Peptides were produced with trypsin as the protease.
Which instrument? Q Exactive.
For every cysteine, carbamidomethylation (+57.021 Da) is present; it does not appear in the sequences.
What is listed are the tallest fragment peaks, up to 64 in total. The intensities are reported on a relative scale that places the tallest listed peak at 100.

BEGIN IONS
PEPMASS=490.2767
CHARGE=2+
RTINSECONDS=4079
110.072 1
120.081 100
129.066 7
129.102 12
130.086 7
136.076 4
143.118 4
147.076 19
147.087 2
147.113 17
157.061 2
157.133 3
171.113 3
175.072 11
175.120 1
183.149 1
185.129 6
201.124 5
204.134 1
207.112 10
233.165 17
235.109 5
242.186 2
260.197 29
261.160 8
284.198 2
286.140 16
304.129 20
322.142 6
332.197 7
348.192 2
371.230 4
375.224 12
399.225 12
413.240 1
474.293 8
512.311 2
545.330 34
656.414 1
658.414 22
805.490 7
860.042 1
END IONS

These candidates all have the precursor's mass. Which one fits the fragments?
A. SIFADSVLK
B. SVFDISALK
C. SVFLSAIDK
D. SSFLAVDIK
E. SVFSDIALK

D; SSFLAVDIK.

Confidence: 99%
Fragment assignments: 120.081 (F immonium) | 545.330 (y5) | 260.197 (y2) | 658.414 (y6) | 304.129 (b3-H2O) | 147.076 (a2) | 147.113 (y1) | 233.165 (internal FL-CO) | 286.140 (internal AVD) | 129.102 (y1-H2O) | 375.224 (y3) | 399.225 (internal LAVD) | 175.072 (b2) | 207.112 (internal SF-CO) | 261.160 (internal FL) | 474.293 (y4) | 805.490 (y7) | 332.197 (internal FLA) | 130.086 (y1-NH3) | 185.129 (internal LA) | 322.142 (b3) | 235.109 (internal SF) | 143.118 (internal AV-CO) | 171.113 (internal AV) | 157.133 (internal LA-CO) | 242.186 (y2-H2O) | 348.192 (internal SFL) | 157.061 (b2-H2O) | 284.198 (internal LAV)